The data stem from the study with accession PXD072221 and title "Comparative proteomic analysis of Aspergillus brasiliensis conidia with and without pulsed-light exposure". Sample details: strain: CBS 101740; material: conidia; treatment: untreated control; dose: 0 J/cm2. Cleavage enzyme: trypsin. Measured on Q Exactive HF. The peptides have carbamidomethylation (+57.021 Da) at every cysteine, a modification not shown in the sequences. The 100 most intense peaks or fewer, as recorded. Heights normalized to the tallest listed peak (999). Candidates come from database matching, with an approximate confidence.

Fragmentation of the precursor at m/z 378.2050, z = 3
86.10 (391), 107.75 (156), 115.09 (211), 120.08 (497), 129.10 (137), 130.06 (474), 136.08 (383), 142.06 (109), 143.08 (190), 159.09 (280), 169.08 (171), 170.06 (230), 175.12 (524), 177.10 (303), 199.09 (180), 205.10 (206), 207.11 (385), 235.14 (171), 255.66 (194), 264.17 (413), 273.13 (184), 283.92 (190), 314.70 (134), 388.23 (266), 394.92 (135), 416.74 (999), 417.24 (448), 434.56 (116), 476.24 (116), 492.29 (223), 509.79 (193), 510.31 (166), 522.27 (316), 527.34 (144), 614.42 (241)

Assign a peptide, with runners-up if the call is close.
NWGFTPVRR 0.99

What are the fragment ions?
175.12 = y1, 527.34 = y4, 264.17 = y4++, 314.70 = y5++, 388.23 = y6++, 416.74 = y7++, 509.79 = y8++, 510.31 = y4-NH3, 255.66 = y4-NH3++, 273.13 = a2, 177.10 = GF-CO internal, 205.10 = GF internal, 120.08 = immonium F, 159.09 = immonium W, 417.24 = y7++ 13C

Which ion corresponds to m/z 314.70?
m/z 314.70: y5++, the last 5 residues (TPVRR), charge 2+.

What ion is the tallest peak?
The ion y7++ accounts for m/z 416.74: the last 7 residues (GFTPVRR), charge 2+.

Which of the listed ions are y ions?
y1, y4, y5, y6, y7 and y8.

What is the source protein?
Uncharacterized protein (ASPBRDRAFT_200615, A0A1L9U5S6), residues 205 to 213; it is shared, with other genes numbering 1.